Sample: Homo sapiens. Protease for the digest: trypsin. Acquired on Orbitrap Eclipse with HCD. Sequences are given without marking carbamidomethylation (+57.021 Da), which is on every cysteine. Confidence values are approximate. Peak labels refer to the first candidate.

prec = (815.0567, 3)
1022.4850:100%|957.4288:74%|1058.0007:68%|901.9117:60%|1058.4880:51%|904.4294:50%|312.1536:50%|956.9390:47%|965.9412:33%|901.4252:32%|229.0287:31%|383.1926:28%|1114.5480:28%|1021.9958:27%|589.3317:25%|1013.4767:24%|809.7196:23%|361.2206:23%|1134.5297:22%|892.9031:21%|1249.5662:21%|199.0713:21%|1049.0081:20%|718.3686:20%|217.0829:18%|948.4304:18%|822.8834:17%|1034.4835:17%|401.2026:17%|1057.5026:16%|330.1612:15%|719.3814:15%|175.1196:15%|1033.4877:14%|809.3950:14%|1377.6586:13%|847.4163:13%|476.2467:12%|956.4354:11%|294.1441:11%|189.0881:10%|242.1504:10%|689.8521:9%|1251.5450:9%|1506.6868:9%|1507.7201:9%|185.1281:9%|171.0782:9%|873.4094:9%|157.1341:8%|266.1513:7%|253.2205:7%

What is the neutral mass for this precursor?
2442.148 Da; that is (m/z − 1.00728) times 3.

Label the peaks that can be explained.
[(175.1196, "y1"), (361.2206, "y3"), (476.2467, "y4"), (589.3317, "y5"), (718.3686, "y6"), (847.4163, "y7"), (904.4294, "y8"), (1033.4877, "y9"), (1134.5297, "y10"), (1249.5662, "y11"), (1377.6586, "y12"), (1506.6868, "y13"), (901.4252, "y16²⁺"), (1021.9958, "y18²⁺"), (1057.5026, "y19²⁺"), (217.0829, "b2"), (330.1612, "b3"), (401.2026, "b4"), (892.9031, "y16-NH3²⁺"), (956.4354, "y17-H2O²⁺"), (956.9390, "y17-NH3²⁺"), (1013.4767, "y18-NH3²⁺"), (1049.0081, "y19-NH3²⁺"), (199.0713, "b2-H2O"), (312.1536, "b3-H2O"), (383.1926, "b4-H2O"), (189.0881, "a2"), (809.3950, "prec-NH3³⁺"), (157.1341, "internal LA-CO"), (185.1281, "internal LA"), (242.1504, "internal LQ"), (1034.4835, "y9+i")]

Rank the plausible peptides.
{"ESLALQGTHEKDTEGEELDVSR": "99%"}

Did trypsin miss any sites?
1, located after K11.

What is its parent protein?
Ankyrin-2 (ANK2, Q01484), residues 2810 to 2831.